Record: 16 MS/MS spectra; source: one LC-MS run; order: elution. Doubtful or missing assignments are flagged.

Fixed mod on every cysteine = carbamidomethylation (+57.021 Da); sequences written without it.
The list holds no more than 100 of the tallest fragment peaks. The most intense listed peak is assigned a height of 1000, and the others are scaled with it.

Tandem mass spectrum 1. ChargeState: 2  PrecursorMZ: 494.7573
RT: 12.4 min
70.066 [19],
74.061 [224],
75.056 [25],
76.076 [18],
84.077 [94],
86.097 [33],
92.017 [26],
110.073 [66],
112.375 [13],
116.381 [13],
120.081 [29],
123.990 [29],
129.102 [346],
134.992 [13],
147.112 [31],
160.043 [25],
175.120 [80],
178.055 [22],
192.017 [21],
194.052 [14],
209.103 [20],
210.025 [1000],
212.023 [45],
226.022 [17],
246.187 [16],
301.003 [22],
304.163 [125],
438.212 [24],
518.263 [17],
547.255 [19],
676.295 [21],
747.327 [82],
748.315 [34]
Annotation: 175.120 -> y1 +R; 304.163 -> y2 +E; 547.255 -> y4 +QD; 676.295 -> y5 +E; 747.327 -> y6 +A; 438.212 -> y7^2+ +K; 86.097 -> Imm-L/I
Suggested sequence: LKAEQDER
Match probability: 90%
Calculated mass: 987.4985 Da; Bond coverage: 6 of 7; Source protein: ABC transporter, ATP-binding protein (SPD_1385, A0A0H2ZP78); Species: Streptococcus pneumoniae; Observed mass: 987.500 Da

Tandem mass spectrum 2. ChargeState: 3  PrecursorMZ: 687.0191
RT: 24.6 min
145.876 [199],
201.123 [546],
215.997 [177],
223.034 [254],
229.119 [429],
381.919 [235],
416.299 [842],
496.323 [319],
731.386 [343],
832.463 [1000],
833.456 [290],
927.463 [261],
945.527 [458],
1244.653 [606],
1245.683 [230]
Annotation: 416.299 -> y3 +IRK; 832.463 -> y7; 945.527 -> y8 +L; 1244.653 -> y11 +GNQ; 229.119 -> b2 +VE; 201.123 -> a2
Suggested sequence: VETNGASGVGNQLTAEDIRK
Match probability: 90%
Calculated mass: 2058.0342 Da; Bond coverage: 5 of 19; Source protein: PTS system, fructose specific IIABC components (SPD_0773, A0A0H2ZN94); Species: Streptococcus pneumoniae; Observed mass: 2058.035 Da

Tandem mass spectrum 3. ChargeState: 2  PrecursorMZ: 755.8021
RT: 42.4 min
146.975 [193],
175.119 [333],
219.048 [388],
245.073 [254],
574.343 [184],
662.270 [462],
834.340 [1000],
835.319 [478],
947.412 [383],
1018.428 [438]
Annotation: 175.119 -> y1 +R; 662.270 -> y5; 947.412 -> y8 +IGD; 1018.428 -> y9 +A; 245.073 -> b2 +DE
Suggested sequence: DETM(ox)AIGDEENDR
Match probability: 90%
Calculated mass: 1509.5889 Da; Bond coverage: 5 of 12; Source protein: Cof family protein (SPD_1146, A0A0H2ZR06); Species: Streptococcus pneumoniae; Observed mass: 1509.590 Da

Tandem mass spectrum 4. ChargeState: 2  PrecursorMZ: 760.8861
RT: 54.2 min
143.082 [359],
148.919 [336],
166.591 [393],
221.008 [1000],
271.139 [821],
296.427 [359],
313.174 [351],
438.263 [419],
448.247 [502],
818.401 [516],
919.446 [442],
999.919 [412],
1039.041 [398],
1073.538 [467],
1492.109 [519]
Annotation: 448.247 -> y4; 143.082 -> b2 +AA; 271.139 -> b3 +Q; 1073.538 -> b11
Suggested sequence: AAQLAM(ox)TGEALTAEK
Match probability: 60%
Alternative assignments: another sequence or form (40%)
Observed mass: 1519.758 Da

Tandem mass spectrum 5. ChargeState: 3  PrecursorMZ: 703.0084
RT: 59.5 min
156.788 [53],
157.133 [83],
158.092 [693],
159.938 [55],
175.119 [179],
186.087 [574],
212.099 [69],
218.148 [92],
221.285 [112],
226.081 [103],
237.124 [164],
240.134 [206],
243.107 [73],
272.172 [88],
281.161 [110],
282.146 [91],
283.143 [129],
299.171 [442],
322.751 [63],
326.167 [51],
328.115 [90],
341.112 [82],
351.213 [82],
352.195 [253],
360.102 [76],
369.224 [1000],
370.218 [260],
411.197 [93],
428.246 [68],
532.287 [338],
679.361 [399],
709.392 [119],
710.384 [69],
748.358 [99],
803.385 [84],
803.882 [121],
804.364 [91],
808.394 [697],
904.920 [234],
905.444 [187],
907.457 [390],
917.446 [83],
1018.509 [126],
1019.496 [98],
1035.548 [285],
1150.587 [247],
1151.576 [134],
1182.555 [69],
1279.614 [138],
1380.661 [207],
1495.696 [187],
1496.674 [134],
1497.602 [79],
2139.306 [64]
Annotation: 175.119 -> y1 +R; 272.172 -> y2 +P; 369.224 -> y3 +P; 532.287 -> y4 +Y; 679.361 -> y5 +F; 808.394 -> y6 +E; 907.457 -> y7 +V; 1035.548 -> y8 +K; 1150.587 -> y9 +D; 1279.614 -> y10 +E; 1380.661 -> y11 +T; 1495.696 -> y12 +D; 748.358 -> y12^2+; 904.920 -> y15^2+ +ANQ; 186.087 -> b2 +NA; 299.171 -> b3 +I; 351.213 -> y3-H2O; 803.385 -> y13-H2O^2+; 803.882 -> y13-NH3^2+; 281.161 -> b3-H2O; 282.146 -> b3-NH3; 352.195 -> b4-H2O; 1182.555 -> b11-H2O; 158.092 -> a2; 243.107 -> internal-NQ
Suggested sequence: NAIANQDTEDKVEFYPPR
Match probability: 90%
Alternative assignments: NAIANQETDDKVEFYPPR (5%)
Another sequence also explains some of the peaks.
Calculated mass: 2106.0018 Da; Bond coverage: 14 of 17; Source protein: Valine--tRNA ligase (valS, Q97S45); Species: Streptococcus pneumoniae; Observed mass: 2106.003 Da

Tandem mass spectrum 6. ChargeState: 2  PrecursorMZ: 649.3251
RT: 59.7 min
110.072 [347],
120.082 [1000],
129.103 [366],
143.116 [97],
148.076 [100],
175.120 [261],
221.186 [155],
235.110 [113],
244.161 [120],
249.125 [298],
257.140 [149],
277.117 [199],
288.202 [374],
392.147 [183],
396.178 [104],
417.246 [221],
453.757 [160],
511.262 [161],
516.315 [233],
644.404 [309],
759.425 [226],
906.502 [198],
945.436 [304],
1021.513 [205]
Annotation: 175.120 -> y1 +R; 288.202 -> y2 +I; 417.246 -> y3 +E; 516.315 -> y4 +V; 644.404 -> y5 +K; 759.425 -> y6 +D; 906.502 -> y7 +F; 453.757 -> y7^2+; 1021.513 -> y8 +D; 511.262 -> y8^2+; 277.117 -> b2 +FE; 392.147 -> b3 +D; 249.125 -> a2; 120.082 -> Imm-F
Suggested sequence: FEDFDKVEIR
Match probability: 99%
Calculated mass: 1296.6350 Da; Bond coverage: 8 of 9; Source protein: Methionine--tRNA ligase (metG, P67580); Species: Streptococcus pneumoniae; Observed mass: 1296.636 Da

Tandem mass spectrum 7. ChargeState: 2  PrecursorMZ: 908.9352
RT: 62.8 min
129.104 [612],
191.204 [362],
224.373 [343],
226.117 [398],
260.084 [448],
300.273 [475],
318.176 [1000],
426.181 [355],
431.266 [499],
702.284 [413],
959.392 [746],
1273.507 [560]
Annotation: 318.176 -> y3 +GNK; 431.266 -> y4 +I; 260.084 -> b3 +SDG; 702.284 -> b7; 959.392 -> b9 +QE; 1273.507 -> b11 +WQ; 129.104 -> y1-H2O
Suggested sequence: SDGAYAHQEWQLIGNK
Match probability: 90%
Calculated mass: 1815.8540 Da; Bond coverage: 6 of 15; Source protein: 1,4-beta-N-acetylmuramidase, putative (lytC, A0A0H2ZNC0); Species: Streptococcus pneumoniae; Observed mass: 1815.856 Da

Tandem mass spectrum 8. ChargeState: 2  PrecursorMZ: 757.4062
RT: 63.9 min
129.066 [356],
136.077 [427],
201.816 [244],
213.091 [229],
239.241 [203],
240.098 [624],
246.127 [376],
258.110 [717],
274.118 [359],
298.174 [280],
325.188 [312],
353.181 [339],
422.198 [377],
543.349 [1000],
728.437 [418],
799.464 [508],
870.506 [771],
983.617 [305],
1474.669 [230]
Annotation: 543.349 -> y5; 728.437 -> y7 +GQ; 799.464 -> y8 +A; 870.506 -> y9 +A; 258.110 -> b2 +EQ; 240.098 -> b2-H2O; 353.181 -> b3-H2O; 129.066 -> internal-AG; 298.174 -> internal-PLS
Suggested sequence: EQICIAAGQPLSVK
Match probability: 90%
Calculated mass: 1512.7970 Da; Bond coverage: 5 of 13; Source protein: Biotin carboxylase (accC, A0A0H2ZNI3); Species: Streptococcus pneumoniae; Observed mass: 1512.798 Da

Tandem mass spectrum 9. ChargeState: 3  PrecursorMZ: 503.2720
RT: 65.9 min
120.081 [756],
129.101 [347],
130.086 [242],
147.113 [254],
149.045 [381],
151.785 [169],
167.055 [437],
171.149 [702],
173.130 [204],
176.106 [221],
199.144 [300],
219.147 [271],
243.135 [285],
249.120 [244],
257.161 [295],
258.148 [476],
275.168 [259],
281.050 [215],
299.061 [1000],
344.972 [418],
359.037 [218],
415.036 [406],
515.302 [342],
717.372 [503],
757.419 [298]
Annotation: 147.113 -> y1 +K; 275.168 -> y2 +Q; 717.372 -> y6; 199.144 -> b2 +VV; 129.101 -> y1-H2O; 130.086 -> y1-NH3; 257.161 -> y2-H2O; 258.148 -> y2-NH3; 171.149 -> a2; 120.081 -> Imm-F
Suggested sequence: VVFTGSTVEEAIQK
Match probability: 90%
Calculated mass: 1506.7930 Da; Bond coverage: 4 of 13; Source protein: RNA-binding protein KhpB (kphB, A0A0H2ZPS7); Species: Streptococcus pneumoniae; Observed mass: 1506.794 Da

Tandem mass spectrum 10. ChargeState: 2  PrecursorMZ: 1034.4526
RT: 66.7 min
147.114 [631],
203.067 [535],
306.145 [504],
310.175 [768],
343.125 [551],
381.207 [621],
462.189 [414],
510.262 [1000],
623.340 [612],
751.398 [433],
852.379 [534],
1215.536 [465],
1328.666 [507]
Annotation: 147.114 -> y1 +K; 310.175 -> y2 +Y; 381.207 -> y3 +A; 510.262 -> y4 +E; 623.340 -> y5 +I; 751.398 -> y6 +Q; 203.067 -> b2 +DS; 343.125 -> b4-H2O; 306.145 -> internal-TGF
Suggested sequence: DSTGFMTNGDYQQIEAYK
Match probability: 90%
Calculated mass: 2066.8891 Da; Bond coverage: 7 of 17; Source protein: Xaa-Pro dipeptidyl-peptidase (pepX, Q04L26); Species: Streptococcus pneumoniae; Observed mass: 2066.891 Da

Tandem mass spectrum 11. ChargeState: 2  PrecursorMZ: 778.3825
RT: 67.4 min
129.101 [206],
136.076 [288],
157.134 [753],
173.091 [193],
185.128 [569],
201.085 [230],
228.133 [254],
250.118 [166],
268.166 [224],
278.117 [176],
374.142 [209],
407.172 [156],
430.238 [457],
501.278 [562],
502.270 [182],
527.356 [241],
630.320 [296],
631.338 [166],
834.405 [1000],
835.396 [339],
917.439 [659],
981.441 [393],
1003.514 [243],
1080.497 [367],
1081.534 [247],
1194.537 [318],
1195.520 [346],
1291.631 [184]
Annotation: 430.238 -> y4; 501.278 -> y5 +A; 630.320 -> y6 +E; 834.405 -> y8 +GF; 981.441 -> y9 +M(ox); 185.128 -> b2 +AI; 917.439 -> y9-CH4SO; 157.134 -> a2; 173.091 -> internal-EA-CO; 201.085 -> internal-EA; 228.133 -> internal-LN; 136.076 -> Imm-Y
Suggested sequence: AILNYM(ox)GFEAGPTR
Match probability: 90%
Calculated mass: 1554.7501 Da; Bond coverage: 6 of 13; Source protein: 4-hydroxy-tetrahydrodipicolinate synthase (dapA, Q97R25); Species: Streptococcus pneumoniae; Observed mass: 1554.750 Da

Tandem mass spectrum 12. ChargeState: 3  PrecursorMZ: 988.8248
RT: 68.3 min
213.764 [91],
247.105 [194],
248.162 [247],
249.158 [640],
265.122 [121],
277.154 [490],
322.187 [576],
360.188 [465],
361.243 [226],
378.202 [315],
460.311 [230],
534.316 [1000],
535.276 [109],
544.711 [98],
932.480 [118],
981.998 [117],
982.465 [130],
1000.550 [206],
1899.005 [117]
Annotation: 248.162 -> y2 +TK; 361.243 -> y3 +L; 460.311 -> y4 +V; 277.154 -> b2 +IY; 378.202 -> b3 +T; 360.188 -> b3-H2O; 249.158 -> a2
Suggested sequence: IYTVNGNQIVVDDM(ox)DRDPSDQIVLTK
Match probability: 60%
Alternative assignments: another sequence or form (40%)
Observed mass: 2963.453 Da

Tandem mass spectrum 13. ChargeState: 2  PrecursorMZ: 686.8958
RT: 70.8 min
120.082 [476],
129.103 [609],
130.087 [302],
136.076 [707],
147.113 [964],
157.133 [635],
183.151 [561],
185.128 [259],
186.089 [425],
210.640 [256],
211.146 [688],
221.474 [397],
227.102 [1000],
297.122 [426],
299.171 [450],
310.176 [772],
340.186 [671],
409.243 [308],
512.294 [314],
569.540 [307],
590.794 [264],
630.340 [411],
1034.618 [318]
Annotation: 147.113 -> y1 +K; 310.176 -> y2 +Y; 409.243 -> y3 +V; 211.146 -> b2 +LP; 340.186 -> b3 +E; 129.103 -> y1-H2O; 130.087 -> y1-NH3; 183.151 -> a2; 157.133 -> internal-AL-CO; 185.128 -> internal-AL; 186.089 -> internal-NA; 227.102 -> internal-PE; 299.171 -> internal-NAL; 136.076 -> Imm-Y
Suggested sequence: LPEINNALVVYK
Match probability: 90%
Calculated mass: 1371.7762 Da; Bond coverage: 5 of 11; Source protein: ATP synthase subunit beta (atpD, Q04HT9); Species: Streptococcus pneumoniae; Observed mass: 1371.777 Da

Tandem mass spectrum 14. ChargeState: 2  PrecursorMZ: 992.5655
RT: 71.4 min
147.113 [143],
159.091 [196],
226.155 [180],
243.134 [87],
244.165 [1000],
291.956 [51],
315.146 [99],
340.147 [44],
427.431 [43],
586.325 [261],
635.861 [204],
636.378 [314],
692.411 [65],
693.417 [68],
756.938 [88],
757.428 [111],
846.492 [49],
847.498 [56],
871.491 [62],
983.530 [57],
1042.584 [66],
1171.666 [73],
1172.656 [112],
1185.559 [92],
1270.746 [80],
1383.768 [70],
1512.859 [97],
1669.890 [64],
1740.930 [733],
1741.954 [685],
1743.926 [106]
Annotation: 147.113 -> y1 +K; 244.165 -> y2 +P; 846.492 -> b7; 1171.666 -> b10 +PVE; 586.325 -> b10^2+; 1270.746 -> b11 +V; 635.861 -> b11^2+; 692.411 -> b12^2+ +L; 1512.859 -> b13 +E; 756.938 -> b13^2+; 1740.930 -> b15 +LD; 226.155 -> y2-H2O; 243.134 -> internal-LE
Suggested sequence: ITQHRPLPVEVLELDPK
Match probability: 90%
Calculated mass: 1983.1153 Da; Bond coverage: 7 of 16; Source protein: Pyruvate oxidase (spxB, Q54970); Species: Streptococcus pneumoniae; Observed mass: 1983.116 Da

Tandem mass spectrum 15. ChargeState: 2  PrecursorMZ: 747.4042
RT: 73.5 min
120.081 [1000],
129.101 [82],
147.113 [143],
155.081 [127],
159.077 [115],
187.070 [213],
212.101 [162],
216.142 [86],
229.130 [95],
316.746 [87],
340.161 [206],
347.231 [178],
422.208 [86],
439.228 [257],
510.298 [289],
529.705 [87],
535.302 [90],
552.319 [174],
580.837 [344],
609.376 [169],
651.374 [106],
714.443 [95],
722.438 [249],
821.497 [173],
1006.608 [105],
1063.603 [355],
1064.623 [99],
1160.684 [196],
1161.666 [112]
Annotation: 147.113 -> y1 +K; 347.231 -> y3 +SL; 510.298 -> y4 +Y; 722.438 -> y6 +IV; 821.497 -> y7 +V; 1006.608 -> y9 +GQ; 1063.603 -> y10 +G; 1160.684 -> y11 +P; 580.837 -> y11^2+; 187.070 -> b2 +GE; 129.101 -> y1-H2O; 159.077 -> a2; 155.081 -> internal-PG; 212.101 -> internal-PGG; 340.161 -> internal-PGGQ; 439.228 -> internal-PGGQV; 120.081 -> Imm-F
Suggested sequence: GEFPGGQVIVYSLK
Match probability: 99%
Calculated mass: 1492.7926 Da; Bond coverage: 9 of 13; Source protein: Membrane lipoprotein TmpC (SPD_0739, A0A0H2ZR79); Species: Streptococcus pneumoniae; Observed mass: 1492.794 Da

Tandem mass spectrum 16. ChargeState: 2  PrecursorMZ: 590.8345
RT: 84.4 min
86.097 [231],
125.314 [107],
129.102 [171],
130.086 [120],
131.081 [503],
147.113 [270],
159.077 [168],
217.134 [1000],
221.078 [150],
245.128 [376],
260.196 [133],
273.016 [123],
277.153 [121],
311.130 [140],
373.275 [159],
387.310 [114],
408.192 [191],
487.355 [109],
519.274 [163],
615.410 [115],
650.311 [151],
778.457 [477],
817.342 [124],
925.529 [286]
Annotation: 147.113 -> y1 +K; 260.196 -> y2 +L; 373.275 -> y3 +L; 615.410 -> y5 +LE; 778.457 -> y6 +Y; 925.529 -> y7 +F; 159.077 -> b2 +SA; 129.102 -> y1-H2O; 130.086 -> y1-NH3; 131.081 -> a2; 217.134 -> internal-PF-CO; 245.128 -> internal-PF; 277.153 -> internal-YL; 408.192 -> internal-PFY; 86.097 -> Imm-L/I
Suggested sequence: SAPFYLELLK
Match probability: 99%
Calculated mass: 1179.6540 Da; Bond coverage: 7 of 9; Source protein: Cof family protein (SPD_1146, A0A0H2ZR06); Species: Streptococcus pneumoniae; Observed mass: 1179.654 Da

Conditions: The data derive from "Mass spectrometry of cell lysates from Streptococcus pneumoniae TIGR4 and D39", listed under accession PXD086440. Species listed for the study: Streptococcus pneumoniae TIGR4 and Streptococcus pneumoniae D39. Sample details: strain: TIGR4; genotype: wild type; material: cell lysate; extract: size-exclusion fractions 4-5, >10 kDa, SDS-PAGE band. Cleaved with trypsin. The instrument in this experiment was Q Exactive HF.